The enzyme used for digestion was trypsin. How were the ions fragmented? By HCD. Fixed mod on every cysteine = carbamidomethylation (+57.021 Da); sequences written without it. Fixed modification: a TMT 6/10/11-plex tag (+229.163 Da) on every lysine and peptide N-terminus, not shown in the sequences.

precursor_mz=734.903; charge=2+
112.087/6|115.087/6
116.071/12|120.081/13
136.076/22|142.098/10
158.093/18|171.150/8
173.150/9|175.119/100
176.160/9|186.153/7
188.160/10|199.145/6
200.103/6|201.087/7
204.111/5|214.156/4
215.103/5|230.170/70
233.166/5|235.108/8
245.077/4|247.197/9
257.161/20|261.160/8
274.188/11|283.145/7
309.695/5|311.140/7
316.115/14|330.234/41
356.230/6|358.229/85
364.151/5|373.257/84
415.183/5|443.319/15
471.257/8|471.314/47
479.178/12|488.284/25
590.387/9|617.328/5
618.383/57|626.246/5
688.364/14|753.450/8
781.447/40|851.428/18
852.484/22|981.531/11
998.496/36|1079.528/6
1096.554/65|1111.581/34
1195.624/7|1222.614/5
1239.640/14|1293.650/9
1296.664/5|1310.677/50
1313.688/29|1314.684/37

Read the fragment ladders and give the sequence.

Precursor m/z 734.903 at 2+ works out to 1467.791 Da neutral mass.

The y series is read from the C-terminus and starts from water plus a proton (19.018):
y1 175.119: +156.101 = R
y2 274.188: +99.069 = V
y3 373.257: +99.069 = V
y4 488.284: +115.027 = D
y5 617.328: +129.044 = E
y6 688.364: +71.036 = A
y7 851.428: +163.064 = Y
y8 998.496: +147.068 = F
y9 1111.581: +113.085 = L/I
Going from the last y ion to the whole peptide (MH+): 357.22 = Q with the terminal +229.16

Start at 1.007 (a proton) and follow the b series from the N-terminus:
b1 358.229: +357.222 = Q with the terminal +229.16
b2 471.314: +113.085 = L/I
b3 618.383: +147.069 = F
b4 781.447: +163.064 = Y
b5 852.484: +71.037 = A
b6 981.531: +129.047 = E
b7 1096.554: +115.023 = D
b8 1195.624: +99.070 = V
Subtract the last b ion from the whole peptide (MH+, less water): 255.16 = a gap that may be R + V (this step gives no order)

For the matched peptide, QIFYAEDVVR, the calculated mass is 1467.792 Da. The masses do not tell L from I, so that choice is not read from the ladders.

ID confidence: secure, 99%
Matched peaks: 112.087 (immonium R-NH3); 120.081 (immonium F); 136.076 (immonium Y); 158.093 (y1-NH3); 171.150 (int. VV-CO); 175.119 (y1); 199.145 (int. VV); 201.087 (int. AE); 215.103 (int. DV); 230.170 (tag ion); 233.166 (int. IF-CO); 235.108 (int. YA); 245.077 (int. ED); 257.161 (y2-NH3); 261.160 (int. IF); 274.188 (y2); 283.145 (int. FY-CO); 311.140 (int. FY); 316.115 (int. AED); 330.234 (a1); 356.230 (y3-NH3); 358.229 (b1); 364.151 (int. YAE); 373.257 (y3); 415.183 (int. AEDV); 443.319 (a2); 471.257 (y4-NH3); 471.314 (b2); 479.178 (int. YAED); 488.284 (y4); 590.387 (a3); 617.328 (y5); 618.383 (b3); 688.364 (y6); 753.450 (a4); 781.447 (b4); 851.428 (y7); 852.484 (b5); 981.531 (b6); 998.496 (y8); 1079.528 (b7-NH3); 1096.554 (b7); 1111.581 (y9); 1195.624 (b8)